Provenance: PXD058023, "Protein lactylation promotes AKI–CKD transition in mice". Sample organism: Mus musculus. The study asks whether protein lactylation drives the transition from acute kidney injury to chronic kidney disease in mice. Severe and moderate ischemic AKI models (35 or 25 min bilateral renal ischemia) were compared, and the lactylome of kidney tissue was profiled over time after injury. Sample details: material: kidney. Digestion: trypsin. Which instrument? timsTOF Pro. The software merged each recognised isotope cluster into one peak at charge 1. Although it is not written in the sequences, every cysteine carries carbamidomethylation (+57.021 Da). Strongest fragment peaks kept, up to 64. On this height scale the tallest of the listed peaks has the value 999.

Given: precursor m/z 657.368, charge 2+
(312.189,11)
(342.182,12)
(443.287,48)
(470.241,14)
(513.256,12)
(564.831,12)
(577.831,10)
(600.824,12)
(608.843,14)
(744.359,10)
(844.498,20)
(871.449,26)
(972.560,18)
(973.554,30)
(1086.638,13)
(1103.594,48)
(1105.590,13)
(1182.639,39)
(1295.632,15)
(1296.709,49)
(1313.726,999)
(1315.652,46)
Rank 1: PLMQSWKPK[hydroxyisobutyryl]L [high]
Mods: hydroxyisobutyrylation on K9
Monoisotopic mass: 1312.7213 Da
Matched intensity: 84%
Cleavages seen: 6 of 9
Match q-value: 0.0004
Protein's organism: Mus musculus
Marked peaks:
  342.182 b3
  443.287 y3
  470.241 b4
  608.843 y9++
  844.498 y6
  871.449 b7
  972.560 y7
  1103.594 y8
  1182.639 b9
  1313.726 parent